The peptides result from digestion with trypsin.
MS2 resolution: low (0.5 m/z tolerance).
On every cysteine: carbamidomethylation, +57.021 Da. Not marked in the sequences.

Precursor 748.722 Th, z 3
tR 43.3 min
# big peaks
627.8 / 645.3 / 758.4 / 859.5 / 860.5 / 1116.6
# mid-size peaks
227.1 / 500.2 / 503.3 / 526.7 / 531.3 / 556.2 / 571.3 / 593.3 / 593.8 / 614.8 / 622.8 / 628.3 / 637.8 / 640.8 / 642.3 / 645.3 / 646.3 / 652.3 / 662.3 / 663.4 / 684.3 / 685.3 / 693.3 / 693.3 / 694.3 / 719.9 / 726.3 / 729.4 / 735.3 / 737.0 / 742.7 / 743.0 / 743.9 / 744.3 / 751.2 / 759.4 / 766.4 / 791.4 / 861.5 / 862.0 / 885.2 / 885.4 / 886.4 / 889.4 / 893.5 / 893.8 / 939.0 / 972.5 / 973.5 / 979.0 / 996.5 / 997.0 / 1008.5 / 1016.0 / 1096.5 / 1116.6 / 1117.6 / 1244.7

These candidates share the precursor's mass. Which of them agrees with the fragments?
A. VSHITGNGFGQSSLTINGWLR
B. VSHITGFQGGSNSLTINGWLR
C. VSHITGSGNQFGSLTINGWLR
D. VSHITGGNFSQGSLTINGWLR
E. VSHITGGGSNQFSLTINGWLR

The answer is D, VSHITGGNFSQGSLTINGWLR.

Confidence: near certain, 99%
Peak annotations: y4 = 531.3, y5 = 645.3, y6 = 758.4, y7 = 859.5, y8 = 972.5, y10 = 1116.6, y11 = 1244.7, y11²⁺ = 622.8, b7 = 652.3, b8 = 766.4, b12²⁺ = 593.3, b14²⁺ = 693.3, b15²⁺ = 743.9, b19²⁺ = 979.0, b13-H2O²⁺ = 627.8, b14-H2O²⁺ = 684.3, b16-H2O²⁺ = 791.4, a9 = 885.4, precursor-H2O³⁺ = 742.7, y6 M+1 = 759.4, y7 M+1 = 860.5